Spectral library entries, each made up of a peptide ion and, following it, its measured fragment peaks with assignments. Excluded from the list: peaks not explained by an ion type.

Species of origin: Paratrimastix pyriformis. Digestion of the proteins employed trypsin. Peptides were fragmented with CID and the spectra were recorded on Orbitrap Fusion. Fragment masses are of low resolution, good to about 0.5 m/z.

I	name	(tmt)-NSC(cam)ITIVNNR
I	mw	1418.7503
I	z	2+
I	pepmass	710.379
|Peak m/z|Height|Ion|
|:-:|:-:|:-:|
|344.23|8|b1|
|386.26|16|y3-NH3|
|485.33|4|y4-NH3|
|502.33|8|y4|
|591.29|11|b3|
|615.28|5|y5|
|676.36|9|a4|
|701.64|100|precursor-H2O²⁺|
|787.34|5|b5-H2O|
|805.45|16|b5|
|829.55|8|y7|
|900.52|4|b6-H2O|
|918.49|17|b6|
|989.58|8|y8|
|1017.65|22|b7|
|1076.63|15|y9|
|1131.69|6|b8|
|1245.78|26|b9|
$$$$
Confidence in the match: 0.90

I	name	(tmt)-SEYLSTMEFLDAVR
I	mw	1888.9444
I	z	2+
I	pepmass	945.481
|Peak m/z|Height|Ion|
|:-:|:-:|:-:|
|345.31|100|y3|
|418.30|20|a2|
|446.22|78|b2|
|447.28|31|b2+i|
|609.20|73|b3|
|610.20|25|b3+i|
|720.46|61|y6|
|721.35|28|y6+i|
|809.52|49|b5|
|849.32|18|y7|
|892.33|25|b6-H2O|
|980.51|25|y8|
|981.57|19|y8+i|
|1041.56|24|b7|
|1081.55|37|y9|
|1082.53|30|y9+i|
|1168.65|86|y10|
|1169.64|55|y10+i|
|1170.59|73|b8|
|1281.85|34|y11|
|1444.91|29|y12|
|1545.85|73|b11|
$$$$
Confidence in the match: 0.99

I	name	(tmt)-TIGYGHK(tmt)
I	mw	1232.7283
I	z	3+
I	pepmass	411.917
|Peak m/z|Height|Ion|
|:-:|:-:|:-:|
|136.15|10|immonium Y|
|257.25|69|y2²⁺|
|285.84|32|y3²⁺|
|331.27|3|b1|
|367.33|9|y4²⁺|
|376.27|100|y1|
|377.23|12|y1+i|
|395.79|5|y5²⁺|
|405.97|43|precursor-H2O³⁺|
|429.82|22|b6²⁺|
|473.36|3|a3|
|501.33|35|b3|
|513.32|18|y2|
|570.33|13|y3|
|571.46|2|y3+i|
|664.33|22|b4|
|665.46|4|b4+i|
|721.42|61|b5|
$$$$
Confidence in the match: 0.99

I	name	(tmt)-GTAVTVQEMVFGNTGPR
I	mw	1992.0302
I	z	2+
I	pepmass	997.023
|Peak m/z|Height|Ion|
|:-:|:-:|:-:|
|360.40|11|a2|
|388.28|21|b2|
|431.19|10|a3|
|459.27|33|b3|
|460.20|10|b3+i|
|530.35|14|a4|
|558.24|48|b4|
|559.35|17|b4+i|
|601.22|12|y6|
|641.47|13|b5-H2O|
|659.34|32|b5|
|731.28|7|y7-NH3|
|740.37|18|b6-H2O|
|748.41|31|y7|
|749.45|14|y7+i|
|758.43|20|b6|
|759.49|13|b6+i|
|847.42|12|y8|
|886.44|24|b7|
|887.47|14|b7+i|
|978.44|23|y9|
|988.82|100|precursor-NH3²⁺|
|1015.71|13|b8|
|1107.57|9|y10|
|1146.75|18|b9|
|1235.64|30|y11|
|1245.78|26|b10|
|1246.80|24|b10+i|
|1334.81|16|y12|
|1392.76|10|b11|
|1435.92|40|y13|
$$$$
Confidence in the match: 0.99

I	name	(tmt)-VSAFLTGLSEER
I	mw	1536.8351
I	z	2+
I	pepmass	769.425
|Peak m/z|Height|Ion|
|:-:|:-:|:-:|
|287.21|6|y2-NH3|
|301.25|15|a1|
|304.20|39|y2|
|329.30|30|b1|
|398.27|7|b2-H2O|
|416.19|24|b2 or y3-NH3|
|487.41|26|b3|
|520.22|9|y4|
|634.35|41|b4|
|690.27|20|y6|
|747.66|83|b5|
|760.45|63|precursor-H2O²⁺|
|791.42|27|y7|
|848.49|24|b6|
|904.59|20|y8|
|905.38|20|b7|
|1018.71|32|b8|
|1051.69|33|y9|
|1105.79|15|b9|
|1122.72|22|y10|
|1209.70|100|y11|
|1234.84|38|b10|
|1363.91|32|b11|
$$$$
Confidence in the match: 0.99

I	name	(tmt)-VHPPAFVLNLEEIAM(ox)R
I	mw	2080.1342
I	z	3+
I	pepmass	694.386
|Peak m/z|Height|Ion|
|:-:|:-:|:-:|
|322.21|8|y2|
|329.27|13|b1|
|366.31|14|b5²⁺|
|376.24|7|y3-NH3|
|393.22|26|y3|
|439.82|50|b6²⁺|
|448.40|6|b2-H2O|
|466.38|49|b2|
|489.32|99|b7²⁺ or y4-NH3|
|506.21|26|y4|
|545.80|76|b8²⁺|
|603.00|100|b9²⁺|
|635.41|46|y5|
|659.34|99|b10²⁺|
|723.89|41|b11²⁺|
|746.31|8|y6-H2O|
|764.40|66|y6|
|788.51|59|b12²⁺|
|808.35|55|y14²⁺|
|845.08|38|b13²⁺|
|877.51|24|y7|
|878.31|9|y7+i|
|880.41|23|b14²⁺|
|953.98|10|b15²⁺|
|974.48|8|y8-NH3|
|977.65|9|b7|
|978.57|5|b7+i|
|991.49|48|y8|
|992.45|13|y8+i|
|1090.76|6|b8|
|1104.60|22|y9|
$$$$
Confidence in the match: 0.99